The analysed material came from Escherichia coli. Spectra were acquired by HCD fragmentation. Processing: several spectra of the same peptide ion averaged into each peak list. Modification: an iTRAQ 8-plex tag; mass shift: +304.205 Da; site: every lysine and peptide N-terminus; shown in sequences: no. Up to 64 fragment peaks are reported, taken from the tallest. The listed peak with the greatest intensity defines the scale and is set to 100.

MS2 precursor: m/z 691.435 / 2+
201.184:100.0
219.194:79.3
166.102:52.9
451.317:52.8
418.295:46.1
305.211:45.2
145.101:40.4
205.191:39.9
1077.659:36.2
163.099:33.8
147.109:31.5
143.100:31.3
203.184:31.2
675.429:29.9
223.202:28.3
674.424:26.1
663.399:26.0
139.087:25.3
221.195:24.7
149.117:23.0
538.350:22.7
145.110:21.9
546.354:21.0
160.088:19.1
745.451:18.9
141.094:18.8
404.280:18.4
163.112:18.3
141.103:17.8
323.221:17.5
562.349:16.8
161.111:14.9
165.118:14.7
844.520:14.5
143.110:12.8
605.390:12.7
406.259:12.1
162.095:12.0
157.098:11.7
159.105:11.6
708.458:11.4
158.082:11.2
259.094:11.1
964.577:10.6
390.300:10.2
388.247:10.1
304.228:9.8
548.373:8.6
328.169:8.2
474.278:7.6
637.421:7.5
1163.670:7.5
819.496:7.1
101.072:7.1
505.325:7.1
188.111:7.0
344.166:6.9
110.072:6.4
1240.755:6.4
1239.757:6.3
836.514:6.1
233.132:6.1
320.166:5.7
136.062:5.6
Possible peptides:
1. LQQAVSK, 99%
Calculated monoisotopic mass: 1380.8550 Da
Matched intensity: 24%
Bonds covered: 6 of 6
Source protein: Succinate-semialdehyde dehydrogenase [NADP(+)] GabD (gabD, P25526)
Residues: 309-315
Fragment assignments: 101.072: imm Q; 305.211: tag ion; 390.300: a1; 418.295: b1; 451.317: y1; 474.278: y6-NH3++; 538.350: y2; 546.354: b2; 637.421: y3; 674.424: b3; 708.458: y4; 745.451: b4; 819.496: y5-NH3; 836.514: y5; 844.520: b5; 964.577: y6